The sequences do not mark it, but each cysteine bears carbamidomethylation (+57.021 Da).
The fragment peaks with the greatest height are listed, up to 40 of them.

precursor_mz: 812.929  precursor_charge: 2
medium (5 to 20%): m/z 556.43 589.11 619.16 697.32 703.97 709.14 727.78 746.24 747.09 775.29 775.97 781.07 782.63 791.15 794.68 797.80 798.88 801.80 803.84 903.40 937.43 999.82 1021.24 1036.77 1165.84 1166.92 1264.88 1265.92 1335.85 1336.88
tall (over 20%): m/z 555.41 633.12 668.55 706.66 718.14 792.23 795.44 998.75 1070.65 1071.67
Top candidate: ARDIVPGDIVEVAVGD
Assignment confidence: confident
Alternatives: nothing close
Molecular formula: C70H117N19O25; Explained intensity: 53%; Backbone bonds with an ion: 7 of 15; Precursor neutral mass: 1623.843 Da; Peptide ends: one end was not made by the enzyme
Ion assignments:
* 801.80 = y8+
* 1070.65 = y11+ +PGD
* 555.41 = b5+
* 1036.77 = b10+
* 1165.84 = b11+ +E
* 1264.88 = b12+ +V
* 1335.85 = b13+ +A
* 668.55 = b13++
* 718.14 = b14++ +V
* 556.43 = b5+ isotope
* 1071.67 = y11+ isotope
* 1166.92 = b11+ isotope
* 1265.92 = b12+ isotope

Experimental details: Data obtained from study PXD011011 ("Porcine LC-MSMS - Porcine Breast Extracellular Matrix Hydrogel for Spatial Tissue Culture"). Species sampled: Sus scrofa domesticus. Experimental condition: material: decellularized breast fatty tissue extracellular matrix. The sample was digested using trypsin. Instrument: LTQ Orbitrap Elite. Fragment masses are of low resolution, good to about 0.5 m/z.